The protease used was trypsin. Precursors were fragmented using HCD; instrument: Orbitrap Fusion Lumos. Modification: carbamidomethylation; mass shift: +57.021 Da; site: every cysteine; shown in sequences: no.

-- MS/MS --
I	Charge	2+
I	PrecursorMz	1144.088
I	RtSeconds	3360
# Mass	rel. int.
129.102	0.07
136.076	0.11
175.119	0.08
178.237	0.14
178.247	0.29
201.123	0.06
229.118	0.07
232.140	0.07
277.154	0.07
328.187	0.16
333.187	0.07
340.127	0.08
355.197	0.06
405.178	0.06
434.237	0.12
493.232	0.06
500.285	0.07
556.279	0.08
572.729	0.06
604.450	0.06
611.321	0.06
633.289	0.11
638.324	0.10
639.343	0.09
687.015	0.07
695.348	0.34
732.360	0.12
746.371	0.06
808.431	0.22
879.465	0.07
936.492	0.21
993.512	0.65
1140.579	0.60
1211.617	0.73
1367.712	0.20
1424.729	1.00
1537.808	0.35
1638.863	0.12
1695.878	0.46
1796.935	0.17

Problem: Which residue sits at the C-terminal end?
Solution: Arginine, R.

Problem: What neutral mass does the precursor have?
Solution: Multiplying (m/z − 1.00728) by 2 gives a neutral mass of 2286.161 Da.

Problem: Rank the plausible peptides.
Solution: VDIYTGTLGK(fo)AFGGALGGFTTGR
Confidence in the match: 0.90

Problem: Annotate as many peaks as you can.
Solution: {"136.076": "imm(Y)", "175.119": "y1", "201.123": "internal-DI-CO", "229.118": "internal-DI", "232.140": "y2", "277.154": "internal-IY", "328.187": "b3", "333.187": "y3", "434.237": "y4", "493.232": "internal-DIYT", "638.324": "y6", "695.348": "y7", "732.360": "b7-H2O", "808.431": "y8", "879.465": "y9", "936.492": "y10", "993.512": "y11", "1140.579": "y12", "1211.617": "y13", "1367.712": "y14", "1424.729": "y15", "1537.808": "y16", "1638.863": "y17", "1695.878": "y18", "1796.935": "y19"}

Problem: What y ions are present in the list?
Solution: y1, y2, y3, y4, y6, y7, y8, y9, y10, y11, y12, y13, y14, y15, y16, y17, y18 and y19.

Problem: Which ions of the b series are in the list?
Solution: b3.

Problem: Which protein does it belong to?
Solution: 2-amino-3-ketobutyrate coenzyme A ligase (kbl, A0A2G9II59), residues 232 to 254.

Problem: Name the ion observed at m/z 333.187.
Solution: The ion observed at m/z 333.187 is y3. It represents the last 3 residues (TGR), charge 1+.